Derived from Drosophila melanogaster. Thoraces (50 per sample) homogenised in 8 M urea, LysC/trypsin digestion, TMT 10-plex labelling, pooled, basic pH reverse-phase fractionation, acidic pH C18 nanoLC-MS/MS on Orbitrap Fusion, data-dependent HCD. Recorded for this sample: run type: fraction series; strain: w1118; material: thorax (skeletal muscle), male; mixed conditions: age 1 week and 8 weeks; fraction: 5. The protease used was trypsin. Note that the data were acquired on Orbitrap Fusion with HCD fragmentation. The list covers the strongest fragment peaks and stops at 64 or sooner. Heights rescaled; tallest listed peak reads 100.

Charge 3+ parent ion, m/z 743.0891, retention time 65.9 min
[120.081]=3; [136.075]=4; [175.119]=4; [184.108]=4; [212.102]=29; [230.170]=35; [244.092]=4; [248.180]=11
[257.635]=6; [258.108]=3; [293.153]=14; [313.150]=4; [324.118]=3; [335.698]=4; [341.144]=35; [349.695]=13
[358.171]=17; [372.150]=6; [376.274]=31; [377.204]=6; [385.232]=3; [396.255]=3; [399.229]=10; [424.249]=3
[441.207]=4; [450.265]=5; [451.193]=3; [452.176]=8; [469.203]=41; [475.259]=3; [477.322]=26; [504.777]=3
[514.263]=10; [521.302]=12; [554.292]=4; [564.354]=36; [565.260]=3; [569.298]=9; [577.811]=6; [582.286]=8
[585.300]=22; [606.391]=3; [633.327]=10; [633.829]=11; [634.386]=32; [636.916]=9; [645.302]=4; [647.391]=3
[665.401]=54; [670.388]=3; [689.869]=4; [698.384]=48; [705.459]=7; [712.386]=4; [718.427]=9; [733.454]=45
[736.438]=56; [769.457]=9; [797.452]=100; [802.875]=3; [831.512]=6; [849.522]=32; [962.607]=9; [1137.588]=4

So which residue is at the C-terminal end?
K = lysine.

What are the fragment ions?
376.274,y1 +K(tmt)
477.322,y2 +T
564.354,y3 +S
665.401,y4 +T
736.438,y5 +A
849.522,y6 +L
962.607,y7 +L
377.204,b1 +(tmt)-M(ox)
514.263,b2 +H
257.635,b2++
585.300,b3 +A
293.153,b3++
698.384,b4 +L
349.695,b4++
797.452,b5 +V
399.229,b5++
504.777,b7++ +PN
1137.588,b8 +E
569.298,b8++
633.327,b9++ +Q
689.869,b10++ +L
647.391,y4-H2O
718.427,y5-H2O
831.512,y6-H2O
450.265,b2-CH4SO
521.302,b3-CH4SO
634.386,b4-CH4SO
733.454,b5-CH4SO
670.388,a4
769.457,a5
184.108,internal PN-CO
212.102,internal PN
244.092,internal NE
258.108,internal EQ
341.144,internal PNE
372.150,internal NEQ
469.203,internal PNEQ
582.286,internal PNEQL
230.170,whole tag
633.829,b9++ isotope

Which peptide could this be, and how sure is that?
(tmt)-M(ox)HALVPNEQLLATSTK(tmt) 99%

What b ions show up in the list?
b1, b2, b3, b4, b5, b7, b8, b9 and b10.